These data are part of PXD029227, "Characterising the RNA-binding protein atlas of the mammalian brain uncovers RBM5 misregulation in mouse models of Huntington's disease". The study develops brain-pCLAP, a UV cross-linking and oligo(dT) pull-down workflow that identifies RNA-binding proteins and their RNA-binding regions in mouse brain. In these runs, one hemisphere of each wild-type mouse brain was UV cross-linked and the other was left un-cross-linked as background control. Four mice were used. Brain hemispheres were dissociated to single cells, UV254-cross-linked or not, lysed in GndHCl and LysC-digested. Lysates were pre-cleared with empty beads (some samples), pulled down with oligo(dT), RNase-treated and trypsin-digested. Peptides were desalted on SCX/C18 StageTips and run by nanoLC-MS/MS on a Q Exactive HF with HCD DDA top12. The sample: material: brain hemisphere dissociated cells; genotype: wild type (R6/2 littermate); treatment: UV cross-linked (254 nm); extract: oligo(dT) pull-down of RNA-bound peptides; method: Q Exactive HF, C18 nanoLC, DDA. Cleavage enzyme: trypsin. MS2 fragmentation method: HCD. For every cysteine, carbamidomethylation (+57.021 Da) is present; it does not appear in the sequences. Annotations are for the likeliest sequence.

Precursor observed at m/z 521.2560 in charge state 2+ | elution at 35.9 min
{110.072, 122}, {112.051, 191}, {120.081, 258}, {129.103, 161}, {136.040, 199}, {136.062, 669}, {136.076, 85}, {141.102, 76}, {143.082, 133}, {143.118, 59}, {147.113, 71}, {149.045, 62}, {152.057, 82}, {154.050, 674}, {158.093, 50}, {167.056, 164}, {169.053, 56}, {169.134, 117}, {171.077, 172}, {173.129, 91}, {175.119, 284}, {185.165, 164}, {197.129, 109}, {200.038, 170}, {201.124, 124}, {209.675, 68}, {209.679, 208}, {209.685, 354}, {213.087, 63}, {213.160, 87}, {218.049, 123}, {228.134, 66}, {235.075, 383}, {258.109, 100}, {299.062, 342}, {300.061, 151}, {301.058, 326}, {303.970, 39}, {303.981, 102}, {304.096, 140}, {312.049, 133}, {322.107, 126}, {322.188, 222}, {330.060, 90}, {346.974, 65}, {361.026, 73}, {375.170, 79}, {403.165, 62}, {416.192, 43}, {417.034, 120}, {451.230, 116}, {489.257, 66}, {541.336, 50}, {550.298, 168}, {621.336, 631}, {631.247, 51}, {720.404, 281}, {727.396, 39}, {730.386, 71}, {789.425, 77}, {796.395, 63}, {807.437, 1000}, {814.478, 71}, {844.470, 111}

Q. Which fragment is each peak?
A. 175.119 y1, 322.188 y2, 451.230 y3, 550.298 y4, 621.336 y5, 720.404 y6, 807.437 y7, 235.075 b2, 322.107 b3, 158.093 y1-NH3, 789.425 y7-H2O, 171.077 b2-CH4SO, 258.109 b3-CH4SO, 304.096 b3-H2O, 403.165 b4-H2O, 489.257 p-CH4SO^2, 120.081 immonium F

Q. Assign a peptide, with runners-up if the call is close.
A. SM[Oxidation]SVAVEFR
Assignment confidence: 99%

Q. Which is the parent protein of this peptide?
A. Transcriptional activator protein Pur-alpha (Pura, P42669), residues 102 to 110.

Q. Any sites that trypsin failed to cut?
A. None.

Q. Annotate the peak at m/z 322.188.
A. m/z 322.188: y2, the last 2 residues (FR), charge 1+.